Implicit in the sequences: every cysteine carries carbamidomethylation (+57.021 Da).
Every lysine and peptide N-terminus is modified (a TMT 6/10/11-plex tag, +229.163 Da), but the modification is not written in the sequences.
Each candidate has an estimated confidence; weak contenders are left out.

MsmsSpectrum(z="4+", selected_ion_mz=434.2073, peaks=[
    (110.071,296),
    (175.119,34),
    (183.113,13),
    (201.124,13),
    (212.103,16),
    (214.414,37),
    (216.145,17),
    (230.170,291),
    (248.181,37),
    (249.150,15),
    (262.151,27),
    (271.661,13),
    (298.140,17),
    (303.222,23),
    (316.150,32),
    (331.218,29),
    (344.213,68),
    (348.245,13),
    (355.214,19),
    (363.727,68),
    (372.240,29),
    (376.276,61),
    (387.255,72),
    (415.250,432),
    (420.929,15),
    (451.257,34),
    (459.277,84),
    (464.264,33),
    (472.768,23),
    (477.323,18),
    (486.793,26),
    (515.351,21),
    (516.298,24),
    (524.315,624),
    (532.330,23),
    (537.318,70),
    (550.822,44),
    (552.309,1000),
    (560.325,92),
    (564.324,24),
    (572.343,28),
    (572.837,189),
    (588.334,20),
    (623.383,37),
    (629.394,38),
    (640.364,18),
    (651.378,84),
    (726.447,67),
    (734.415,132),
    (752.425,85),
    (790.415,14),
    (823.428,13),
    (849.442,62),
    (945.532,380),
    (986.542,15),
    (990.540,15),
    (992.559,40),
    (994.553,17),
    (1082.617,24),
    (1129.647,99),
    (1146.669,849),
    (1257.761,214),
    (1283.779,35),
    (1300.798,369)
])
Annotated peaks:
110.071 imm(H)
175.119 y1+
230.170 cleaved tag
262.151 y2+
344.213 b1+
Peptide: NMTVADSGTNHDSR
Confidence in the match: 0.60

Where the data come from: Source organism: Homo sapiens. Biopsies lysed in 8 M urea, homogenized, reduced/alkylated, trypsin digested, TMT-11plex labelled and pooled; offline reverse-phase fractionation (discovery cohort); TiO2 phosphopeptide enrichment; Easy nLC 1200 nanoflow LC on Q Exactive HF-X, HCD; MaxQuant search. Recorded for this sample: material: esophageal biopsy; multiplexed: Barrett's esophagus, paired adjacent normal and non-Barrett's control biopsies. Digestion: trypsin. Recorded on Q Exactive HF-X. These are deconvoluted peaks, so an ion of higher charge, the precursor included, can appear at its 1+ m/z.